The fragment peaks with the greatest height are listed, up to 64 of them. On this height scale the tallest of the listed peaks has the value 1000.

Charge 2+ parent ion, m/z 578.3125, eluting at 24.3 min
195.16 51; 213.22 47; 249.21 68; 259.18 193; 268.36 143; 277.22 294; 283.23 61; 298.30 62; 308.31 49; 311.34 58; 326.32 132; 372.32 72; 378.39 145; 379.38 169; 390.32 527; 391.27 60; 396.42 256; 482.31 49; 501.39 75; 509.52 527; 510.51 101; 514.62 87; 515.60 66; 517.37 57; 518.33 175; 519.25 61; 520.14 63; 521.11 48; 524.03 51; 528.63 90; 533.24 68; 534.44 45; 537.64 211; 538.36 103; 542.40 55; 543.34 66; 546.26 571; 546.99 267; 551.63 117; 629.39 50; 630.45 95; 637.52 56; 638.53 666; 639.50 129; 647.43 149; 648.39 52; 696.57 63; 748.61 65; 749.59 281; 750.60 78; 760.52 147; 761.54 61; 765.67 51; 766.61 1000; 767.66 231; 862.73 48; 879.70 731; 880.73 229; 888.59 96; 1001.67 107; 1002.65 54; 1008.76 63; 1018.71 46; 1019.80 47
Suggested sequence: M(ox)ELQEIQLK(+8)
Confidence: weak
Other candidates: M(ox)EIQEIQLK(+8) - weak
The I/L forms fit the peaks equally well.
Neutral mass: 1154.610 Da
Peak identities (best match):
y6: 766.61
y7: 879.70
y5: 638.53
b3: 390.32
y4: 509.52
b2: 277.22
y6-NH3: 749.59
y3: 396.42
y6 13C: 767.66
y7 13C: 880.73
b2-H2O: 259.18
b4: 518.33
y3-NH3: 379.38
b5: 647.43
b6: 760.52
y3-H2O: 378.39
y2: 268.36
y5 13C: 639.50
b8: 1001.67
y4 13C: 510.51
b7: 888.59
b5-NH3: 630.45
y6-NH3 13C: 750.60
b4-NH3: 501.39
b3-H2O: 372.32
a2: 249.21
y6-H2O: 748.61
y8: 1008.76
b6 13C: 761.54
b4 13C: 519.25
b3 13C: 391.27
b8 13C: 1002.65
b5 13C: 648.39
b5-H2O: 629.39
y7-NH3: 862.73

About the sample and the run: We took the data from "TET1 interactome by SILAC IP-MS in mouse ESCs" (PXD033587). Sampled organism(s): Mus musculus. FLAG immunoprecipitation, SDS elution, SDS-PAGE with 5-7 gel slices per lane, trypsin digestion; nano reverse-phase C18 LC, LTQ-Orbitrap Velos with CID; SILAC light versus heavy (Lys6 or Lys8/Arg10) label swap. The sample: material: embryonic stem cells; silac mix: empty vector IP (light) vs Tet1 FLAG IP (heavy). Digested with trypsin. MS instrument: LTQ Orbitrap Velos | fragmentation: CID. Fragments were measured at unit resolution, so match them within 0.5 m/z.